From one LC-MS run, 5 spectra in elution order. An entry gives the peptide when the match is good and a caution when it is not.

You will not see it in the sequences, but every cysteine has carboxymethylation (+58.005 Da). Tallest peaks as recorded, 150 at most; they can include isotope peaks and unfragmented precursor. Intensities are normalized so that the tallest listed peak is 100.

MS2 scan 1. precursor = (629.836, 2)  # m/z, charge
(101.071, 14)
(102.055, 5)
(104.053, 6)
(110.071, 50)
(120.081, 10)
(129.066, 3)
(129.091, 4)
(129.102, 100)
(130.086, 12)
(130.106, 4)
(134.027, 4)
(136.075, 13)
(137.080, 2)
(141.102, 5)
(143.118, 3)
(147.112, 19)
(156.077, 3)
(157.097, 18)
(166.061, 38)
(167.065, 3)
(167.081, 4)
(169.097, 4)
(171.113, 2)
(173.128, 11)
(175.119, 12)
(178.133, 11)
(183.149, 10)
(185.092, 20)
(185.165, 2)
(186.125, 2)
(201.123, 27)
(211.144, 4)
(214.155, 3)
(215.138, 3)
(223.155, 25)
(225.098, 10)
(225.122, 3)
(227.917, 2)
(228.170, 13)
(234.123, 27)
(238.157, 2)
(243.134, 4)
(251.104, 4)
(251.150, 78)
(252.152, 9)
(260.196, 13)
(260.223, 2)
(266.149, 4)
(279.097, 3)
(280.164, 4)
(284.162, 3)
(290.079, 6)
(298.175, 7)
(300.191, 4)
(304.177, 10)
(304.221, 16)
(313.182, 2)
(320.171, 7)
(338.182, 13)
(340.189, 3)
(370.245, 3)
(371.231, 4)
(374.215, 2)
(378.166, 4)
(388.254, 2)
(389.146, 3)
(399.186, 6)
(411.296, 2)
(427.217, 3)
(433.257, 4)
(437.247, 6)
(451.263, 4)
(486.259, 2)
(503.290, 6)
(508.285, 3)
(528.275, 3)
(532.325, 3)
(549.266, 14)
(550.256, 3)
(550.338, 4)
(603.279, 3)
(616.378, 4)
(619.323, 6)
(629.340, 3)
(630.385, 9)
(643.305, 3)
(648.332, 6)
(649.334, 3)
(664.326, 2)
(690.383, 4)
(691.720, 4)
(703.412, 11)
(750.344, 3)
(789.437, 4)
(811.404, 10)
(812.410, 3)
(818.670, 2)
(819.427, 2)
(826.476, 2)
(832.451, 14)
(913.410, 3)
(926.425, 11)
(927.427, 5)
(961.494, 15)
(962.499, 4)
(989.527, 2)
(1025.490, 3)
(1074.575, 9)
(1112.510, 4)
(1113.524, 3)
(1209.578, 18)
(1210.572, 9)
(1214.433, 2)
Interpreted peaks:
175.119 y1 +R
503.290 y4 +SQL
616.378 y5 +I
703.412 y6 +S
832.451 y7 +E
961.494 y8 +E
1074.575 y9 +L
185.092 b2 +SP
298.175 b3 +L
427.217 b4 +E
486.259 y4-NH3
167.081 b2-H2O
280.164 b3-H2O
157.097 a2
101.071 Imm-Q
102.055 Imm-E
962.499 y8 isotope
Hits:
#1 SPLEESISQLR, 90%
Likely also present: LHSLVKPSVDYVCQLK, charge 3, m/z 629.67; its peaks: y1 147.112, b2 251.150, y2 260.196, b3 338.182, y3 388.254, b4 451.263, y4 549.266, b5 550.338, y6 811.404, y7 926.425, y8 1025.490, y10 1209.578

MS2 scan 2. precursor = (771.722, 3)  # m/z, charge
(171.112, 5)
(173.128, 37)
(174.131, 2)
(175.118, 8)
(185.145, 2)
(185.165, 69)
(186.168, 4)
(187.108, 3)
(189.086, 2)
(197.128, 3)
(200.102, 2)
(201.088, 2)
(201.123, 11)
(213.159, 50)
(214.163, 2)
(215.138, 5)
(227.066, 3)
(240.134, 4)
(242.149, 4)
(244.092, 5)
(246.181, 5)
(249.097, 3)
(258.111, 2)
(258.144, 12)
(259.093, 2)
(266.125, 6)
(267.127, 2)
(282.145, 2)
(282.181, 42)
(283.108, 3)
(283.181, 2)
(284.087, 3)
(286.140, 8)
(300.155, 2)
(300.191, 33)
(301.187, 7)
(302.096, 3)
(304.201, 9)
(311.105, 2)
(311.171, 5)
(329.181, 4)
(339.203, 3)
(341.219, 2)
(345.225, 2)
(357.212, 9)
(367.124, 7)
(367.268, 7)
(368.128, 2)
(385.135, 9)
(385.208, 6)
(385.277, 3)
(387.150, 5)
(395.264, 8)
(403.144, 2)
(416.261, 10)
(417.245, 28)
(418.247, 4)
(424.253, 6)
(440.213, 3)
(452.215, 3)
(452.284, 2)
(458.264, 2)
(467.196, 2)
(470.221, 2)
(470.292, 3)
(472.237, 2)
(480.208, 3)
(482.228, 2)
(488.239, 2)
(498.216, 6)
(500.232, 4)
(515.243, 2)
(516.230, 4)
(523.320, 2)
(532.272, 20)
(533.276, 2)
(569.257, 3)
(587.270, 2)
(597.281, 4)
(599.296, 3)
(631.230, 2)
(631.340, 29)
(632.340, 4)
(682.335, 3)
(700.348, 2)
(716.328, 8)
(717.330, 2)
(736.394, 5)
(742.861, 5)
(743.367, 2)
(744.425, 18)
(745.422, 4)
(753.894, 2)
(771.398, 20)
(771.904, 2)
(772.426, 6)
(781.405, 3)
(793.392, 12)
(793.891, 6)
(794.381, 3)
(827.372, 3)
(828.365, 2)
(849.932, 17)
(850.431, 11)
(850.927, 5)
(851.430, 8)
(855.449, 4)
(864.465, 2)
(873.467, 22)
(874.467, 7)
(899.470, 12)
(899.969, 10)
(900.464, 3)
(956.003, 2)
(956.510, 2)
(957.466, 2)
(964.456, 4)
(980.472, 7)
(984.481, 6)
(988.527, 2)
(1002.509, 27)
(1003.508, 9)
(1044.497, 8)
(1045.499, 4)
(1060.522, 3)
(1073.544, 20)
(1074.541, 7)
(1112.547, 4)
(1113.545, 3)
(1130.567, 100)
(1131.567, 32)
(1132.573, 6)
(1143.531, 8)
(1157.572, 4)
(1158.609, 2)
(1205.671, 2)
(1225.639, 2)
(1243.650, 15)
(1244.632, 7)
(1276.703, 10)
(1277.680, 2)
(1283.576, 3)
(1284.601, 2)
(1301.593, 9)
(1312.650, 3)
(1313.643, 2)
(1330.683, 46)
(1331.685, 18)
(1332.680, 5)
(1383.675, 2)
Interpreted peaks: nothing assigned
Hits: no confident match

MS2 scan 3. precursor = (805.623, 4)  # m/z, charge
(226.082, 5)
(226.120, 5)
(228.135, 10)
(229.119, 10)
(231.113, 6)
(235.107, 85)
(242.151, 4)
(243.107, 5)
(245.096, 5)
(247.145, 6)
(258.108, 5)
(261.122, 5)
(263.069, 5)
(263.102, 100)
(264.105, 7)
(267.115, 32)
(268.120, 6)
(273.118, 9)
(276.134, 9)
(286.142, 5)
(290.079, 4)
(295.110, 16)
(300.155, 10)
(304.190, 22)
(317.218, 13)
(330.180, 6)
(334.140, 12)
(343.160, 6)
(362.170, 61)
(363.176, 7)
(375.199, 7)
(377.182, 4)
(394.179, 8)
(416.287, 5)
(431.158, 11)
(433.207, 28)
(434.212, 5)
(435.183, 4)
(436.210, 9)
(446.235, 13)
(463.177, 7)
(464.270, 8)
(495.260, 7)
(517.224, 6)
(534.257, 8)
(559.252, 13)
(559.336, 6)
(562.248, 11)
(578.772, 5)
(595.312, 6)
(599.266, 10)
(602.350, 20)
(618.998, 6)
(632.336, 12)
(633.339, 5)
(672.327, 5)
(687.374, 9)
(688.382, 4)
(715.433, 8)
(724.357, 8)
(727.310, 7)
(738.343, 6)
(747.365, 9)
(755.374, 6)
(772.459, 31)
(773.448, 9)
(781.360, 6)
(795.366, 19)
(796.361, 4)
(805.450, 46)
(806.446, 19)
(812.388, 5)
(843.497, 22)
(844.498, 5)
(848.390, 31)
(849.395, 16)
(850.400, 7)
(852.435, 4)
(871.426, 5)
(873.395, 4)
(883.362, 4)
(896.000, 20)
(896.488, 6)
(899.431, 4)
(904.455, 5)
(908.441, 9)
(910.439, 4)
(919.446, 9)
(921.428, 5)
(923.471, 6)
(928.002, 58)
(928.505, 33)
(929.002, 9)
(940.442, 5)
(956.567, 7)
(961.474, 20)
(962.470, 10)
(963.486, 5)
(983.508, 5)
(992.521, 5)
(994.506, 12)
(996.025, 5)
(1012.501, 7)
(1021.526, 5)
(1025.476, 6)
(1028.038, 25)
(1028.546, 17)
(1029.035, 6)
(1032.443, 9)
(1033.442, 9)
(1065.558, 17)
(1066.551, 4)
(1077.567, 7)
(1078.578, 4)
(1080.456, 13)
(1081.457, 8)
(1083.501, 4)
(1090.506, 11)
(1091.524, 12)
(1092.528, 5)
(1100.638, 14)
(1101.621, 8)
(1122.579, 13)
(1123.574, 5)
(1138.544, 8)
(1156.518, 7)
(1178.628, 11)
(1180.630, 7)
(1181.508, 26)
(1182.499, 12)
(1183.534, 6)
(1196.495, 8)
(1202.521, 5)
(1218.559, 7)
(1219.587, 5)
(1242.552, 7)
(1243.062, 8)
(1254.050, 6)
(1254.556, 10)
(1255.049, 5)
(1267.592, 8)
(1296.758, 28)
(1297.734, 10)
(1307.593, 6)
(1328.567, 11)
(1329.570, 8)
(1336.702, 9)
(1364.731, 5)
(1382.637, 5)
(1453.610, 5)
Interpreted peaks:
632.336 y5
747.365 y6 +D
919.446 y8 +AT
1080.456 y9 +C
1181.508 y10 +T
1328.567 y11 +F
1242.552 y21²⁺
295.110 b2 +M[Oxidation]F
394.179 b3 +V
231.113 b2-CH4SO
330.180 b3-CH4SO
267.115 a2
268.120 a2 isotope
633.339 y5 isotope
1081.457 y9 isotope
1243.062 y21²⁺ isotope
1329.570 y11 isotope
Hits:
#1 M[Oxidation]FVDLNPDSDKIIYSHFTCATDTENIR, 90%

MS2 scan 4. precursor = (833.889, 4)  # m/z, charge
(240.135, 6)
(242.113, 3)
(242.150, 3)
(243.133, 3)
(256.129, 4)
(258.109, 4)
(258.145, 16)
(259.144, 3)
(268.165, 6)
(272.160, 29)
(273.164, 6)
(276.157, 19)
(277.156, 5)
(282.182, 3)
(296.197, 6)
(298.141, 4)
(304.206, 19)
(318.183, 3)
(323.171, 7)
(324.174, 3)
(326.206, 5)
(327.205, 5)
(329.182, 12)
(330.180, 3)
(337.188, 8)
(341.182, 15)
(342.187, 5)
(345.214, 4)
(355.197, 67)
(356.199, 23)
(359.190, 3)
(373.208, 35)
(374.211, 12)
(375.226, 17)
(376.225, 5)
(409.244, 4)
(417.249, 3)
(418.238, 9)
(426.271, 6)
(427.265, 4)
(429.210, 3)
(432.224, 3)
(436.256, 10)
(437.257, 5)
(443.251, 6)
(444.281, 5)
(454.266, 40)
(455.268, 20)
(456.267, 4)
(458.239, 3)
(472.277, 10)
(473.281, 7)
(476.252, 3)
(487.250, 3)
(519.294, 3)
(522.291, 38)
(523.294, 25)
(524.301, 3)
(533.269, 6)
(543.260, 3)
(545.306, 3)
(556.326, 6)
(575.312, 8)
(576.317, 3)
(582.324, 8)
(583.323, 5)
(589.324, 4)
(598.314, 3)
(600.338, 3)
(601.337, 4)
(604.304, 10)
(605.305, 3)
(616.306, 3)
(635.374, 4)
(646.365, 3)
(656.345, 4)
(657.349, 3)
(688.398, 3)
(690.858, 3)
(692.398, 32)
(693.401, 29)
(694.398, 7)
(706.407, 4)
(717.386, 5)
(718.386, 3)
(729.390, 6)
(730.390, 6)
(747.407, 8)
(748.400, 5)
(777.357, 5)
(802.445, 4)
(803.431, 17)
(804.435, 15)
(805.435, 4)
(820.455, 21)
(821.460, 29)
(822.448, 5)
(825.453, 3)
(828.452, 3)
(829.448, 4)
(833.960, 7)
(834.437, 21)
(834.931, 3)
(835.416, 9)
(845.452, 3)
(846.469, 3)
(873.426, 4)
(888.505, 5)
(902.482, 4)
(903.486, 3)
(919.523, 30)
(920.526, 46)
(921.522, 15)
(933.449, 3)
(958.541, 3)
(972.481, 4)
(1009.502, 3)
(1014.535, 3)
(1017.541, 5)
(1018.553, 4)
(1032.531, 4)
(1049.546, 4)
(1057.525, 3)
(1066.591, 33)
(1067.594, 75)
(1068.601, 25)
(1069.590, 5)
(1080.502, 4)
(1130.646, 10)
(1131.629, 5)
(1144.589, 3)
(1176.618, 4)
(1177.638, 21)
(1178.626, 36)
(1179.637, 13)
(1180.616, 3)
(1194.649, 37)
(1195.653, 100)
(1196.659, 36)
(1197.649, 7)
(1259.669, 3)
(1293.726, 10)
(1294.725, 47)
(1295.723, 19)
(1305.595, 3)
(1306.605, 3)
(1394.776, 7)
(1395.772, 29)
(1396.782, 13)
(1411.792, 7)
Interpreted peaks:
418.238 y4
533.269 y5 +D
604.304 y6 +A
717.386 y7 +L
1057.525 y10 +PGW
1144.589 y11 +S
1305.595 y12 +C
258.109 b3 +GAE
605.305 y6 isotope
718.386 y7 isotope
1306.605 y12 isotope
Hits:
#1 GAEIATTGQLYAAWDGGLDHCSPGWLADGSVR, 30%
#2 none of these, 70%
Likely also present: SALTVQFVQGIFVEK, charge 2, m/z 833.46; its peaks: b3 272.160, y2 276.157, b4 373.208, y3 375.226, b5 472.277, y4 522.291, b6 600.338, y5 635.374, y6 692.398, b7 747.407, y7 820.455, b8 846.469, y8 919.523, y9 1066.591, y10 1194.649, y11 1293.726, y12 1394.776

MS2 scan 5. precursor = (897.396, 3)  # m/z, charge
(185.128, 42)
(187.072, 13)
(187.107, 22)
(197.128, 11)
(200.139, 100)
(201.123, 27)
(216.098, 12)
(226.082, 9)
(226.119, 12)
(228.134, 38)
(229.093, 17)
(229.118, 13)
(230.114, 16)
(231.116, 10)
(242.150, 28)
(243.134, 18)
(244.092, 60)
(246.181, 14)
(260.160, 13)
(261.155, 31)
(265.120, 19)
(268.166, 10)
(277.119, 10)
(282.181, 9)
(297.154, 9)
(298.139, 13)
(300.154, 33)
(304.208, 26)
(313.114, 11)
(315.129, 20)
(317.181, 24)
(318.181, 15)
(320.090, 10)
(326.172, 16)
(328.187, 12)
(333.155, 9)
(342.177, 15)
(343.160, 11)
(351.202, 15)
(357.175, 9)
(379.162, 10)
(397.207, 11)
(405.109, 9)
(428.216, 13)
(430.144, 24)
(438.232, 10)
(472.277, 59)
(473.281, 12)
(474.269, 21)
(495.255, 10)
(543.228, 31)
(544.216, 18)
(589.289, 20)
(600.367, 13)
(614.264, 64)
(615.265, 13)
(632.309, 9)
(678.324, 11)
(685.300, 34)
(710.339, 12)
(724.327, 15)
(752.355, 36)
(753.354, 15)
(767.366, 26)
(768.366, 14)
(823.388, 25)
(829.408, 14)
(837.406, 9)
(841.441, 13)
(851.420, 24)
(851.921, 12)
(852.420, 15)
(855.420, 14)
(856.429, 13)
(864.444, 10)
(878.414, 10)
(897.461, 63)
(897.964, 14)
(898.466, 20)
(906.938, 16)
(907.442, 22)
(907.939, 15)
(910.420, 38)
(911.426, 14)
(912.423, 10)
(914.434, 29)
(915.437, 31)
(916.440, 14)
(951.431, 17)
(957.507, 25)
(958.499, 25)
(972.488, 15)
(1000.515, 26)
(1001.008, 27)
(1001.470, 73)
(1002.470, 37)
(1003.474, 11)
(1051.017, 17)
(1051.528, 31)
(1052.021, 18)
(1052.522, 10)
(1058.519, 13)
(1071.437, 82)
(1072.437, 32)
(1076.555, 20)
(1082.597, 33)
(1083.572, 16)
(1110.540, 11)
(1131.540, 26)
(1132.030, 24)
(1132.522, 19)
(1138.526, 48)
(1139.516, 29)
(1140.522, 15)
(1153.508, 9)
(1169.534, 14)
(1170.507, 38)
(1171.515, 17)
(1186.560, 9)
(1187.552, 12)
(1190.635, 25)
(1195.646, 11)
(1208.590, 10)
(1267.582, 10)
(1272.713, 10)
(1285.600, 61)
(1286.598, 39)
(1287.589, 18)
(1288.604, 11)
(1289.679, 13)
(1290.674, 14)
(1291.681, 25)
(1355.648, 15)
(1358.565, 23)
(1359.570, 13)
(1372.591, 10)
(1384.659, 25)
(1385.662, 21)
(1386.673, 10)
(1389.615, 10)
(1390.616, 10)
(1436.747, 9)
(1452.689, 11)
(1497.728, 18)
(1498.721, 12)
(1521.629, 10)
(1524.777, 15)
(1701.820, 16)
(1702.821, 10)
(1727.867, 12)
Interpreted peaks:
261.155 y2 +NK
474.269 y4 +NV
589.289 y5 +D
752.355 y6 +Y
823.388 y7 +A
910.420 y8 +S
1071.437 y9 +C
1170.507 y10 +V
1358.565 y12 +GM
1521.629 y13 +Y
265.120 b2 +YT
379.162 b3 +N
855.420 b7
1169.534 b11
1389.615 b13 +YG
724.327 b6-H2O
837.406 b7-H2O
1372.591 b13-NH3
753.354 y6 isotope
856.429 b7 isotope
911.426 y8 isotope
912.423 y8 2nd isotope
1072.437 y9 isotope
1171.515 y10 isotope
1359.570 y12 isotope
1390.616 b13 isotope
Hits:
#1 YTNLSYIGEGAYGMVCSAYDNVNK, 99%

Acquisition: The study's record names Callithrix jacchus and Mus musculus. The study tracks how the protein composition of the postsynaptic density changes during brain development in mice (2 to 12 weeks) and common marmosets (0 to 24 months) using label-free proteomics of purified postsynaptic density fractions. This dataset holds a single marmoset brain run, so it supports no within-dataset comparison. Conditions of this sample: health: normal; time: adult; extract: postsynaptic density fraction. Proteins were digested with trypsin. Fragment spectra were generated by HCD and measured on Q Exactive HF-X.